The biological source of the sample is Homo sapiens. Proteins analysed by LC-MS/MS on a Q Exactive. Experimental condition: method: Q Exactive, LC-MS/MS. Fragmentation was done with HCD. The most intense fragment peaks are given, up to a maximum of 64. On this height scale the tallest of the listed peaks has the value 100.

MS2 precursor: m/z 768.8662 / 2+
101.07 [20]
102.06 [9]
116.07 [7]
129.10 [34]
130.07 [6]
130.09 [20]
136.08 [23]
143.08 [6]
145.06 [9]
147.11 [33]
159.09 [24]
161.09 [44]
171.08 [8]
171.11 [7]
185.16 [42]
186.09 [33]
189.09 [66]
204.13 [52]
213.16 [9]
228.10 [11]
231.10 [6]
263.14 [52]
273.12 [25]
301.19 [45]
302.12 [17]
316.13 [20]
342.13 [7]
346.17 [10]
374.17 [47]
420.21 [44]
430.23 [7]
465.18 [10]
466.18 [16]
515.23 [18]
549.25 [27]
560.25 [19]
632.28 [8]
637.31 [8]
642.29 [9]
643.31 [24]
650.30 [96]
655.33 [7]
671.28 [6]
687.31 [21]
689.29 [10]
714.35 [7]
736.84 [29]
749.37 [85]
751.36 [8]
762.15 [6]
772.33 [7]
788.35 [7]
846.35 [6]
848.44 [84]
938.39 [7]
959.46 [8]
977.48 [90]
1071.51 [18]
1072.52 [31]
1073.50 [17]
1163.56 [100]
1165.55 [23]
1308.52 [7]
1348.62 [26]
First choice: TSGQWEVVTESEGK (almost certain)
Chemical formula: C65H101N17O26
Calculated mass: 1535.7104 Da
Explained intensity: 65%
Protein: Flavin-containing monooxygenase 5 (FMO5, P49326)
Taxon: Homo sapiens
Measured neutral mass: 1535.718 Da
Interpreted peaks: y10 at 1163.56; y6 at 650.30; y9 at 977.48; y7 at 749.37; y8 at 848.44; b2 at 189.09; y2 at 204.13; b4 at 374.17; a2 at 161.09; y4 at 420.21; y1-18 at 129.10; internal GQ at 186.09; y1 at 147.11; y5 at 549.25; internal SGQ at 273.12; imm. W at 159.09; internal WE at 316.13; y1-17 at 130.09; imm. Q at 101.07; b5 at 560.25; b3-18 at 228.10; a4 at 346.17; b6 at 689.29; internal SG at 145.06; imm. E at 102.06; b2-18 at 171.08; y11-18^2+ at 637.31; internal TE at 231.10; b6-18 at 671.28